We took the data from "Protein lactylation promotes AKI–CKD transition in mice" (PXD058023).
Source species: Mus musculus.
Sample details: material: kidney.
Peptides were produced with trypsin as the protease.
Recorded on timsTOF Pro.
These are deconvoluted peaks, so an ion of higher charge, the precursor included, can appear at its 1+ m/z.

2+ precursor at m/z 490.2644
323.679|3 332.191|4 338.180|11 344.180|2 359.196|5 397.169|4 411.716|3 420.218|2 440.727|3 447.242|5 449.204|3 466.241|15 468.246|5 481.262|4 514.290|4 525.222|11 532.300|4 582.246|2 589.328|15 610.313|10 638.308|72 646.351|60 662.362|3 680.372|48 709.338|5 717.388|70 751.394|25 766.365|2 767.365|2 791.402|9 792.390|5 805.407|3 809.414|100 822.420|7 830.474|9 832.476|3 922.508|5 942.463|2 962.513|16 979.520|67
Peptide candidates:
* GLEK[hydroxyisobutyryl]QYR - fairly confident, 90%
Mods: hydroxyisobutyrylation on K4; Molecular formula: C43H70N12O14; Intensity explained: 44%; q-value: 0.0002; From protein: Serine/threonine-protein kinase MRCK beta (Cdc42bpb, Q7TT50); Location: 530-536; Organism: Mus musculus; Measured neutral mass: 978.514 Da; Order taken from the database: none
What each peak is: y2 = 338.180, y3 = 466.241, y4 = 680.372, y5 = 809.414, y6 = 922.508, b4 = 514.290, b6 = 805.407, y4-H2O = 662.362, y5-H2O = 791.402, y5-NH3 = 792.390, precursor-H2O++ = 481.262, precursor = 979.520